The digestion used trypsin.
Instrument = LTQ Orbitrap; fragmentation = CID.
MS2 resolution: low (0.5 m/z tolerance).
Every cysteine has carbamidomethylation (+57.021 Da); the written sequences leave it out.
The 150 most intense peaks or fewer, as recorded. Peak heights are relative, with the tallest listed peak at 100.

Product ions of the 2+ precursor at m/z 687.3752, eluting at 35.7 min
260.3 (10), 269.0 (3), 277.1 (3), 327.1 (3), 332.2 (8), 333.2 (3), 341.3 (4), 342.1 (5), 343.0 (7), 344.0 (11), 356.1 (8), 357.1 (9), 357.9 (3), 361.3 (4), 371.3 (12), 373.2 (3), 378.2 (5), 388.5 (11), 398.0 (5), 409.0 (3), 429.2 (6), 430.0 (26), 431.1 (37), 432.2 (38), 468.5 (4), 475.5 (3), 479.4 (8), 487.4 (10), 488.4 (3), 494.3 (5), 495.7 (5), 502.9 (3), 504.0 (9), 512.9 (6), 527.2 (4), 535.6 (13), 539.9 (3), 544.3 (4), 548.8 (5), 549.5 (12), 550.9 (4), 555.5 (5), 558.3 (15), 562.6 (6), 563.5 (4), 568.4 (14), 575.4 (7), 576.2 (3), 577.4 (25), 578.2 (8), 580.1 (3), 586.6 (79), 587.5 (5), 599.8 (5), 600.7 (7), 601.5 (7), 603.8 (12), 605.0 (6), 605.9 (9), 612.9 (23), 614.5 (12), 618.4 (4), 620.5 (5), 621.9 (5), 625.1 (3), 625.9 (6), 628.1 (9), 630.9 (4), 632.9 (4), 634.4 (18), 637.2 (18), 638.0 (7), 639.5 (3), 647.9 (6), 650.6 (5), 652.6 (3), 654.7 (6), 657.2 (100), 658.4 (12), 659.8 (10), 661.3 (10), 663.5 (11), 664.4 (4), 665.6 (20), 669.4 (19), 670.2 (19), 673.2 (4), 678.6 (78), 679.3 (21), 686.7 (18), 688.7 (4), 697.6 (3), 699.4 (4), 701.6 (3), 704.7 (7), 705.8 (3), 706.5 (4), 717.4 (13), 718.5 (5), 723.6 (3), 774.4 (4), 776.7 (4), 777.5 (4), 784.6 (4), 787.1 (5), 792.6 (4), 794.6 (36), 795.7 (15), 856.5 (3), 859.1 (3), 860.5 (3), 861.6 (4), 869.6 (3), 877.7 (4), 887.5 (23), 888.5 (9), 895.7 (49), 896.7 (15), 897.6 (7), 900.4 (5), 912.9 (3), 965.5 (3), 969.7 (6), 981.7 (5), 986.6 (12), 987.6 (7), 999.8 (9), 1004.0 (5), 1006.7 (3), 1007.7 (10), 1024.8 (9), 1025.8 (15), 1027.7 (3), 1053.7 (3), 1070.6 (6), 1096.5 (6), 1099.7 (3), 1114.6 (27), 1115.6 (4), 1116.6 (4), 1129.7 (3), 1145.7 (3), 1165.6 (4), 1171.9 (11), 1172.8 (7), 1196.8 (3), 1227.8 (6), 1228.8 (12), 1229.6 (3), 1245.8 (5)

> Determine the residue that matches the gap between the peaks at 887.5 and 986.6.
A gap of 99.1 fits valine (V), residue mass 99.1.

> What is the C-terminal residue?
Lysine, symbol K.

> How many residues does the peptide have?
Peptide length = 12 residues.

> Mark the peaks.
| m/z | ion |
|---|---|
| 260.3 | y2 |
| 332.2 | b3-H2O |
| 371.3 | y3-NH3 |
| 388.5 | y3 |
| 487.4 | y4 |
| 488.4 | y4 isotope |
| 586.6 | y10^2+ |
| 637.2 | y11^2+ |
| 678.6 | precursor-H2O^2+ |
| 699.4 | b6-H2O |
| 717.4 | b6 |
| 718.5 | b6 isotope |
| 774.4 | b7 |
| 794.6 | y7 |
| 795.7 | y7 isotope |
| 869.6 | b8-H2O |
| 887.5 | b8 |
| 888.5 | b8 isotope |
| 895.7 | y8 |
| 896.7 | y8 isotope |
| 986.6 | b9 |
| 987.6 | b9 isotope |
| 1024.8 | y9 |
| 1114.6 | b10 |
| 1115.6 | b10 isotope |
| 1227.8 | b11 |

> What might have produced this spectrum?
TTFETHGIVQIK
Conf.: 0.99